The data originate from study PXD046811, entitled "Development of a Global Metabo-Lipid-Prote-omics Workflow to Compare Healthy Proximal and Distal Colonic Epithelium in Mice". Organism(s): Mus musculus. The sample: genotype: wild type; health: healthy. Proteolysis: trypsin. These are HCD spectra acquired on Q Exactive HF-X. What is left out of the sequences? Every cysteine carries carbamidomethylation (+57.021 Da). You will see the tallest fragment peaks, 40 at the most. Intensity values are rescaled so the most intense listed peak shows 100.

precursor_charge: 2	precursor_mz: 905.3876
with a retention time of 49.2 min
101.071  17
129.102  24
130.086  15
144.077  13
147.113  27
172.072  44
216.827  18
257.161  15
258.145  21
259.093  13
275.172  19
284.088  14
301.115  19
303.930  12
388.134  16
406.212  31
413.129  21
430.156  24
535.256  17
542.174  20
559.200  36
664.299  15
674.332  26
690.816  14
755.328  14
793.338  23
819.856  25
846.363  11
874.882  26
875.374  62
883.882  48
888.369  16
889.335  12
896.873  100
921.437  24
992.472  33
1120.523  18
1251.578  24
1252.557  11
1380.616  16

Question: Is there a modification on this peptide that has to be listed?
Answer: Yes. The peptide carries the following: carbamylation on the N-terminus.

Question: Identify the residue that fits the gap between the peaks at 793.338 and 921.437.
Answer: That is a gap of 128.099, so it matches lysine (K) (residue mass 128.095).

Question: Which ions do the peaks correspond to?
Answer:
ion	m/z
y1	147.11
y2	275.17
y3	406.21
y4	535.26
y5	664.30
y6	793.34
y7	921.44
y8	992.47
y9	1120.52
y10	1251.58
y11	1380.62
y11^2	690.82
y12^2	755.33
y13^2	819.86
b1	172.07
b2	301.12
b3	430.16
b4	559.20
b7	889.34
y1-H2O	129.10
y1-NH3	130.09
y2-H2O	257.16
y2-NH3	258.15
b2-NH3	284.09
b3-NH3	413.13
b4-NH3	542.17
a1	144.08
p-NH3^2	896.87
int EE	259.09
int EEE	388.13
immonium Q	101.07

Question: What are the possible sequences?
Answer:
1. (carb)-QEEEMQAKEEEMQK, probability 85%

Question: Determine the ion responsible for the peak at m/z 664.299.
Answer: mz=664.299; ion=y5; description=the last 5 residues (EEMQK), charge 1+

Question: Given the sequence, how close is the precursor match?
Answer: m/z calculated: 905.3851. Resulting error: +2.7 ppm.

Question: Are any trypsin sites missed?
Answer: 1: after K8.